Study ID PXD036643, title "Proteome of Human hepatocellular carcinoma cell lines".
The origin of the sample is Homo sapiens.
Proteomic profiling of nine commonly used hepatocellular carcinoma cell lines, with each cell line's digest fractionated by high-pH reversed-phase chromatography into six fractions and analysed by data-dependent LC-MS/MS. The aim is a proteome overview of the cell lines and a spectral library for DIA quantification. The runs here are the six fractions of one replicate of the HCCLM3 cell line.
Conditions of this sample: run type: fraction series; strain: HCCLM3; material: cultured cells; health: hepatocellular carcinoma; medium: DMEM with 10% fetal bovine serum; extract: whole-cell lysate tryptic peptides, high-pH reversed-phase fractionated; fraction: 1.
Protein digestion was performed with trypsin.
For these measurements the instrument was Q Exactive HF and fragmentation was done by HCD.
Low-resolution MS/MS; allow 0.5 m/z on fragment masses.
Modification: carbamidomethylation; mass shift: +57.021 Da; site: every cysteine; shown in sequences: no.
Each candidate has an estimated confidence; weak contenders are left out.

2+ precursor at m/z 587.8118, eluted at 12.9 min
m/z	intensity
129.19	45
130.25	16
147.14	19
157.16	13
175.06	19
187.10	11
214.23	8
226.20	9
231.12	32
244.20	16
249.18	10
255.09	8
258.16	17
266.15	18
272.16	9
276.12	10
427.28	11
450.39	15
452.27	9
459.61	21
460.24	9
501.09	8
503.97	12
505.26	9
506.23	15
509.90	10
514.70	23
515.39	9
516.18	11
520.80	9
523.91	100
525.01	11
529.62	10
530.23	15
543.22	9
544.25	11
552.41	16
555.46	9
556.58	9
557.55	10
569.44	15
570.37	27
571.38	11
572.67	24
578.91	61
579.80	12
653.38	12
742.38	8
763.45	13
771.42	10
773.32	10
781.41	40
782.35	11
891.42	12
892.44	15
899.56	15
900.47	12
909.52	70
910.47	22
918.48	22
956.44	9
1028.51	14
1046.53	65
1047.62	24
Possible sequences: {"KHQQLLEEK, carrying a sodium ion in place of a proton (+21.982 Da) at an undetermined site": "90%"}
Protein: Myosin-10 (MYH10, P35580)
Organism: Homo sapiens
Fragment assignments: 147.14 (y1) | 276.12 (y2) | 427.28 (y3) | 653.38 (y5) | 781.41 (y6) | 909.52 (y7) | 1046.53 (y8) | 523.91 (y8(2+)) | 266.15 (b2) | 899.56 (b7) | 1028.51 (b8) | 129.19 (y1-H2O) | 258.16 (y2-H2O) | 763.45 (y6-H2O) | 891.42 (y7-H2O) | 892.44 (y7-NH3) | 249.18 (b2-NH3) | 505.26 (b4-NH3) | 578.91 (p-H2O(2+)) | 782.35 (y6 isotope) | 910.47 (y7 isotope) | 1047.62 (y8 isotope)